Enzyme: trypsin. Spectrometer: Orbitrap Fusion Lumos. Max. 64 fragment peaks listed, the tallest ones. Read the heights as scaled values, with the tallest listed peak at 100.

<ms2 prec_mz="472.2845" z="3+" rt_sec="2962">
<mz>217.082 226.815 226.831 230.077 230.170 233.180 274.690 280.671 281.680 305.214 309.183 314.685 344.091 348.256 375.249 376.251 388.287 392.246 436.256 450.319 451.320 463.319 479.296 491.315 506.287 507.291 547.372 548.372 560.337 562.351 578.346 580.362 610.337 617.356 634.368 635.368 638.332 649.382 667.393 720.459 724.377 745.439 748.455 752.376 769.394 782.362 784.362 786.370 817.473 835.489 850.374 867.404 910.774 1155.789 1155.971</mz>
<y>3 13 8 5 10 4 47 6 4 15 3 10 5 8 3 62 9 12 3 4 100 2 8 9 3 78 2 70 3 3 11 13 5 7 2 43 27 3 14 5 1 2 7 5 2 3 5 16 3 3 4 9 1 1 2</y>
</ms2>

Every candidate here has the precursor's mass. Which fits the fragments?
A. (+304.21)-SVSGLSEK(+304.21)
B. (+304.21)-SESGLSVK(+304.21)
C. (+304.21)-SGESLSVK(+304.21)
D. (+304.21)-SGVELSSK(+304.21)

Candidate A. Counting the matched b and y ions gives 9 for A, 2 for B, 2 for C and 2 for D.

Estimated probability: 99%
What each peak is: {"281.680": "y_2-18^2", "305.214": "tag ion", "392.246": "b_1", "451.320": "y_1", "463.319": "a_2", "491.315": "b_2", "560.337": "b_3-18", "562.351": "y_2-18", "578.346": "b_3", "580.362": "y_2", "617.356": "b_4-18", "635.368": "b_4", "649.382": "y_3-18", "667.393": "y_3", "720.459": "a_5", "748.455": "b_5", "817.473": "b_6-18", "835.489": "b_6"}